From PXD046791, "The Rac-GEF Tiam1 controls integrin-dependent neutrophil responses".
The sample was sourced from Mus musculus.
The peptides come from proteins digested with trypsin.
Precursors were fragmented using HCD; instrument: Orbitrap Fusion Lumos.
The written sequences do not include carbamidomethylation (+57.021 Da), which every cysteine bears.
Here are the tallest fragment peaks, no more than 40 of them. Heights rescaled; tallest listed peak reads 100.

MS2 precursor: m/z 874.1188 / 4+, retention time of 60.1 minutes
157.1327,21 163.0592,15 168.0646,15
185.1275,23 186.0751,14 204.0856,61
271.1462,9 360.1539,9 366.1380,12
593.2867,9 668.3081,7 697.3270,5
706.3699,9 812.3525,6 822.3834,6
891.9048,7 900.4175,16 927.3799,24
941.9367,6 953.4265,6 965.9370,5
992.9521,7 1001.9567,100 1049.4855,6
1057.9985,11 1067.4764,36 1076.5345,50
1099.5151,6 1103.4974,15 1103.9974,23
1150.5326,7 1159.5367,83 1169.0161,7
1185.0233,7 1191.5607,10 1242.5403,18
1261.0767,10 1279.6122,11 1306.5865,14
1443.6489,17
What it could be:
1. ALMPFDSLHDDPCLLTN(HexNAc2Hex6)R [highly likely, 90%]
Calculated mass: 3492.4682 Da | Precursor error: -6.3 ppm | Matched intensity: 43% | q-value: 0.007 | Protein: Myeloperoxidase (Mpo, P11247) | Location: 349-366 | Observed mass: 3492.446 Da
Annotation:
ion	m/z
Y1^2	1159.5367
oxonium HexNAc	204.0856
b2	185.1275
a2	157.1327
b11	1242.5403
y15^2	900.4175
oxonium HexNAc-2H2O	168.0646
oxonium HexNAc-H2O	186.0751
oxonium HexHexNAc	366.1380
Y0^2	1057.9985
Y2^2	1261.0767
int. PFD	360.1539
y15-NH3^2	891.9048
int. PFDSLH	697.3270
y16^2	965.9370